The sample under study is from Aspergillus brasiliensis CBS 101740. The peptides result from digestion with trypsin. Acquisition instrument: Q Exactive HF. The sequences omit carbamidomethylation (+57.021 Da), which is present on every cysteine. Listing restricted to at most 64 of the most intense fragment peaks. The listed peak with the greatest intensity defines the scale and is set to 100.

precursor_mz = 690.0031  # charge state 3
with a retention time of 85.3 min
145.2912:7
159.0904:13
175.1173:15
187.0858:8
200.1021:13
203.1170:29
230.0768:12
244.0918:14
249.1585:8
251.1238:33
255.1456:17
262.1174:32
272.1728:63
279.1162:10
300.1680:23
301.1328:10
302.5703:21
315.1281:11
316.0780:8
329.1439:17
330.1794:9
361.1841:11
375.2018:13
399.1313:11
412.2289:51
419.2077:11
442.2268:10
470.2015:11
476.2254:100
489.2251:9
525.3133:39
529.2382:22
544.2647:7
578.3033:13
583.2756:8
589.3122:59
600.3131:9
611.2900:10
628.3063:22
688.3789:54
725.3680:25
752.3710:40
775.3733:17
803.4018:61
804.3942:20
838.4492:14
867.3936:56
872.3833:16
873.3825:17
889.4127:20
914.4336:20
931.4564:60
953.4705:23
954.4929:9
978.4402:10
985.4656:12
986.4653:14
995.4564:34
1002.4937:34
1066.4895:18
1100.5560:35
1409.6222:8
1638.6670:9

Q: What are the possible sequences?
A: LWNDVFNLAQDYIGM(+15.99)PR
Match confidence: secure
Alternative assignments: none

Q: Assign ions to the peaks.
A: 159.0904 = imm(W) | 175.1173 = y1 | 200.1021 = internal AQ | 230.0768 = internal ND | 244.0918 = internal QD | 255.1456 = y2-NH3 | 262.1174 = internal FN | 272.1728 = y2 | 300.1680 = b2 | 315.1281 = internal AQD | 329.1439 = internal NDV | 361.1841 = internal VFN | 375.2018 = internal FNL | 412.2289 = y4-CH4SO | 419.2077 = y3 | 476.2254 = y4 | 489.2251 = y8-H2O++ | 525.3133 = y5-CH4SO | 529.2382 = b4 | 589.3122 = y5 | 600.3131 = a5 | 628.3063 = b5 | 752.3710 = y6 | 775.3733 = b6 | 803.4018 = y7-CH4SO | 867.3936 = y7 | 872.3833 = b7-NH3 | 873.3825 = b7-NH3 13C | 889.4127 = b7 | 931.4564 = y8-CH4SO | 978.4402 = y8-NH3 | 985.4656 = b8-NH3 | 986.4653 = b8-NH3 13C | 995.4564 = y8 | 1002.4937 = b8 | 1066.4895 = y9

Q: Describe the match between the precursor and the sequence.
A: Calculated m/z: 690.0034; error: -0.4 ppm.

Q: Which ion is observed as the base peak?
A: m/z: 476.2254 | Ion: y4 | Description: the last 4 residues (GMPR), charge 1+

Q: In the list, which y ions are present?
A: y1, y2, y3, y4, y5, y6, y7, y8 and y9.